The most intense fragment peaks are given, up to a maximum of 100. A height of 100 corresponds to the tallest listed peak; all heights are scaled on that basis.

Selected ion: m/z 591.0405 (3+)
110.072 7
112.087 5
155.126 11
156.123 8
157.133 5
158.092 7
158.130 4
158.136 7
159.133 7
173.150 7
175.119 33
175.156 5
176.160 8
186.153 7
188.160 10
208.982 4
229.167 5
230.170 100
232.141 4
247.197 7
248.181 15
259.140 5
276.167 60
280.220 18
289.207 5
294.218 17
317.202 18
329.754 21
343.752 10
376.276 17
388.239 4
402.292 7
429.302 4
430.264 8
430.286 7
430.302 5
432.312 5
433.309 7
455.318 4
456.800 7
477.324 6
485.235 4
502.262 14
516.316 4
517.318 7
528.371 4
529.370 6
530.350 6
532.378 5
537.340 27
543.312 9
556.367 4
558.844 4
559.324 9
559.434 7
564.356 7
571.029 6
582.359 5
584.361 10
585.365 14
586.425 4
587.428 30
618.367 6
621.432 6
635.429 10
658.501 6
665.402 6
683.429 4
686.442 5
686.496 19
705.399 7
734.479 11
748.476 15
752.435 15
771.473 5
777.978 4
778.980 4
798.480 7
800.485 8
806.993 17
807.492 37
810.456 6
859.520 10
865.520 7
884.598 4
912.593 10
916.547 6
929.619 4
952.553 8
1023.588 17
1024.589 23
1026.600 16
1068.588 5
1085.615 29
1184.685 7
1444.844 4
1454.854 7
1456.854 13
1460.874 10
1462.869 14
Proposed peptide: [+229.1629]-K[+229.1629]VPEK[+229.1629]PETR (confident, 99%)
Chemical formula: C71[13C]12H142N17[15N]3O21
Theoretical neutral mass: 1770.0972 Da
Bond coverage: 6 of 8
Protein match: Spliceosome associated factor 3, U4/U6 recycling protein (SART3, Q15020)
Position in protein: 882-890
Organism: Homo sapiens
Precursor neutral mass: 1770.100 Da
Order not fixed by the main ion series: P3-E4, P6-E7
Fragment matches:
- 112.087: imm(R-NH3)
- 158.092: y1-NH3+
- 175.119: y1+
- 230.170: cleaved tag
- 259.140: y2-NH3+
- 276.167: y2+
- 294.218: b1++
- 343.752: b2++
- 430.264: y5++
- 456.800: b4++
- 485.235: y4-NH3+
- 502.262: y4+
- 543.312: y7++
- 559.434: a1+
- 584.361: int. PEK[+229.1629]
- 585.365: precursor-NH3+++
- 587.428: b1+
- 635.429: b5++
- 658.501: a2+
- 683.429: int. VPEK[+229.1629]
- 686.496: b2+
- 748.476: b7++
- 810.456: int. PEK[+229.1629]PE
- 859.520: y5+
- 884.598: a4+
- 912.593: b4+
- 1068.588: y7-NH3+
- 1085.615: y7+
- 1184.685: y8+

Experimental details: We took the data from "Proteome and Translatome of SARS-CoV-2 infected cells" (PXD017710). The sample was obtained from Homo sapiens. Digest: trypsin. Spectra were recorded on Q Exactive HF using HCD fragmentation.